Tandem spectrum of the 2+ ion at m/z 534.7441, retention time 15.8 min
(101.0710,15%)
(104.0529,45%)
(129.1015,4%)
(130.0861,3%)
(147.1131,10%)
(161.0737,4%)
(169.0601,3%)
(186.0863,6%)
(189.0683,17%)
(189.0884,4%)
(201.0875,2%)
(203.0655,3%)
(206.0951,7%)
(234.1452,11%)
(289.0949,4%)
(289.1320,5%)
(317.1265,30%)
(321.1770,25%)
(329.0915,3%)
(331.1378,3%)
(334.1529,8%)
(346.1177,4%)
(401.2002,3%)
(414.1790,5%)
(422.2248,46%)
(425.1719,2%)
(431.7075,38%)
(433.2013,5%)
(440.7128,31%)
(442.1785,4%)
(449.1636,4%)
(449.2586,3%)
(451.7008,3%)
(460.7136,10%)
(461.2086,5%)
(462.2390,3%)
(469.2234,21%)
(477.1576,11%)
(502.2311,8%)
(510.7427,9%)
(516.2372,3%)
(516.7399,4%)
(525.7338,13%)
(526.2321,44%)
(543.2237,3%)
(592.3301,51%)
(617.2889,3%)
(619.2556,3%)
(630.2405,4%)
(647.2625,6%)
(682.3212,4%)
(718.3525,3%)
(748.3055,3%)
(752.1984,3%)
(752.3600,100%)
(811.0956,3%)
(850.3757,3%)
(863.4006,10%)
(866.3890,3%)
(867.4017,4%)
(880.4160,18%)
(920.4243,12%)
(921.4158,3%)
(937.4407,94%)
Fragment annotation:
y_1	147.1131
y_2	234.1452
y_3	321.1770
y_4	422.2248
y_6	592.3301
y_7	752.3600
y_8	880.4160
y_8++	440.7128
y_9	937.4407
y_9++	469.2234
b_2	189.0683
b_3	317.1265
b_4	477.1576
b_6	647.2625
b_7	748.3055
y_1-H2O	129.1015
y_1-NH3	130.0861
y_8-NH3	863.4006
y_8-H2O++	431.7075
y_9-NH3++	460.7136
b_6-NH3	630.2405
a_2	161.0737
a_3	289.1320
a_4	449.1636
prec-H2O++	525.7338
prec-NH3++	526.2321
int GQ	186.0863
int TS	189.0884
int QC(cam)	289.0949
int GQC(cam)	346.1177
Q immonium	101.0710
M immonium	104.0529
Putative peptide: MGQC(cam)GITSSK (very high)
Mods: carbamidomethylation on C4 | Precursor mass error: -0.3 ppm

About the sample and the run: Peptide fragmentation: HCD. No biological sample was used; the peptides were synthesised.